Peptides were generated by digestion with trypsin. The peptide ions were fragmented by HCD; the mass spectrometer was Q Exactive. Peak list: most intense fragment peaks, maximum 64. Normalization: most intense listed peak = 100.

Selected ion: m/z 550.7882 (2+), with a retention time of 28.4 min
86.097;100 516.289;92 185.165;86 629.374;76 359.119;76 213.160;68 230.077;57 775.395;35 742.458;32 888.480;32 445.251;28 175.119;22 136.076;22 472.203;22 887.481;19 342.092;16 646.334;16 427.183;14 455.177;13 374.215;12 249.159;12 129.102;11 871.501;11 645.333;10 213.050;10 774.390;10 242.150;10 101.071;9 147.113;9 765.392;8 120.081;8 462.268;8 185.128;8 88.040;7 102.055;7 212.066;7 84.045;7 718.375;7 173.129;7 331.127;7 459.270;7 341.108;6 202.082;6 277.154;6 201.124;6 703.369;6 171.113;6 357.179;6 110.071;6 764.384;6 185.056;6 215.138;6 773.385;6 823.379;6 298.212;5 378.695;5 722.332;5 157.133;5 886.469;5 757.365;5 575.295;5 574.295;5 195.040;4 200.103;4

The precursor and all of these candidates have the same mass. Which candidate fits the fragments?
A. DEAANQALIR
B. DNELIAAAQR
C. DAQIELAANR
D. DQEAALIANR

B

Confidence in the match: confident, 99%
Assigned peaks:
m/z 84.045: imm(E-H2O)
m/z 86.097: imm(L/I)
m/z 88.040: a(1)
m/z 101.071: imm(Q)
m/z 102.055: imm(E)
m/z 157.133: internal-IA-CO
m/z 175.119: y(1)
m/z 185.128: internal-IA
m/z 200.103: internal-AQ
m/z 202.082: a(2)
m/z 212.066: b(2)-H2O
m/z 213.050: b(2)-NH3
m/z 230.077: b(2)
m/z 298.212: internal-LIA
m/z 331.127: a(3)
m/z 341.108: b(3)-H2O
m/z 342.092: b(3)-NH3
m/z 357.179: internal-NEL
m/z 359.119: b(3)
m/z 374.215: y(3)
m/z 445.251: y(4)
m/z 455.177: b(4)-NH3
m/z 472.203: b(4)
m/z 516.289: y(5)
m/z 629.374: y(6)
m/z 742.458: y(7)
m/z 871.501: y(8)
Another precursor seems to contribute: IVLQADGNIR (2+), giving b(2) 213.160, y(4) 459.270, y(5) 574.295, y(6) 645.333, y(7) 773.385, y(8) 886.469